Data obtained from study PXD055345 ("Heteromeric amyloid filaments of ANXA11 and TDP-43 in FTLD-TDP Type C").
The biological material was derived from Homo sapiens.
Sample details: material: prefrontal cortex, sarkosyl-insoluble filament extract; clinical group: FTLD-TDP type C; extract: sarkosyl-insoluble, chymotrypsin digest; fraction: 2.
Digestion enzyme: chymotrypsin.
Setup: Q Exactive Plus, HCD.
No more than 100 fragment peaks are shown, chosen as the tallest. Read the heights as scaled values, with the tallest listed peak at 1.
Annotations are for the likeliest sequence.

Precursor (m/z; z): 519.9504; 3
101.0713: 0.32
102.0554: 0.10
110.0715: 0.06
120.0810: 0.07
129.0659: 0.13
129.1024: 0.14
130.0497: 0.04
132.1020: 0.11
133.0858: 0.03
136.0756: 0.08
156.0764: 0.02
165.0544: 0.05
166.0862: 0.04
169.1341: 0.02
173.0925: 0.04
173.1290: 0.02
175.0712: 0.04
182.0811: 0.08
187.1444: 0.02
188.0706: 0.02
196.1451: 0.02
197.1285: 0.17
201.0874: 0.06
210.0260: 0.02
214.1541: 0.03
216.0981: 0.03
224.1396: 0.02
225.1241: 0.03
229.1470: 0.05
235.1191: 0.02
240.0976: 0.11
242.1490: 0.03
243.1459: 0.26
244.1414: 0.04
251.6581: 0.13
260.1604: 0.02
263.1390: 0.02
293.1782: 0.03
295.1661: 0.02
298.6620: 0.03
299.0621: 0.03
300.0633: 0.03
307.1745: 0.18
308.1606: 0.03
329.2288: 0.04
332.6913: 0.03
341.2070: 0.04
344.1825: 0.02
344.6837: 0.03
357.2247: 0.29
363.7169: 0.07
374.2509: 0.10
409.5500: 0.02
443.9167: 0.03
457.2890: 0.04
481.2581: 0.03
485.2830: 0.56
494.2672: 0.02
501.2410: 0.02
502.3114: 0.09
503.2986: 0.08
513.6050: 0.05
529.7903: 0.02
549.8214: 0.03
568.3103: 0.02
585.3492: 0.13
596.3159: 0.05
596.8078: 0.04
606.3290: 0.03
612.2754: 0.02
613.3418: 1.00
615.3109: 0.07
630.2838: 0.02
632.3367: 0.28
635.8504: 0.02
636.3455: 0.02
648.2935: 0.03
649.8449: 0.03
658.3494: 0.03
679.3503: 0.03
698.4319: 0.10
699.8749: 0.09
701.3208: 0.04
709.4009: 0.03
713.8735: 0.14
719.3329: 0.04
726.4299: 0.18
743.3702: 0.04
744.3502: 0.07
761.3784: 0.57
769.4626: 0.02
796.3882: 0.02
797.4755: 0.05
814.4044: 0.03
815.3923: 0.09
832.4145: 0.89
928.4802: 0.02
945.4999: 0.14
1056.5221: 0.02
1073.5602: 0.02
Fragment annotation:
613.3418 b5
832.4145 y7
761.3784 y6
485.2830 b4
101.0713 imm. Q
357.2247 b3
632.3367 y5
243.1459 b4 2+
307.1745 b5 2+
726.4299 b6
945.4999 y8
713.8735 b12 2+
585.3492 a5
132.1020 y1
698.4319 a6
102.0554 imm. E
815.3923 y7-NH3
503.2986 y4
744.3502 y6-NH3
615.3109 y5-NH3
363.7169 b6 2+
201.0874 int. AE
596.3159 b5-NH3
173.0925 int. AE-CO
743.3702 y6-H2O
329.2288 a3
457.2890 a4
244.1414 b2
242.1490 y2-H2O
298.6620 b5-NH3 2+
606.3290 b10 2+
709.4009 b6-NH3
814.4044 y7-H2O
308.1606 y5-NH3 2+
216.0981 int. SQ
649.8449 b11 2+
501.2410 int. ERSQ
1073.5602 y9
260.1604 y2
928.4802 y8-NH3
Candidate sequences:
  RSLQQLAEERSQL, 99%
Elemental formula: C64H112N22O23 | Calculated monoisotopic mass: 1556.8271 Da | Mass error: +1.5 ppm | Backbone bonds with an ion: 11 of 12 | Protein match: Spectrin alpha chain, non-erythrocytic 1 (SPTAN1, Q13813) | Species: Homo sapiens | Observed mass: 1556.829 Da | Order taken from the database: R1-S2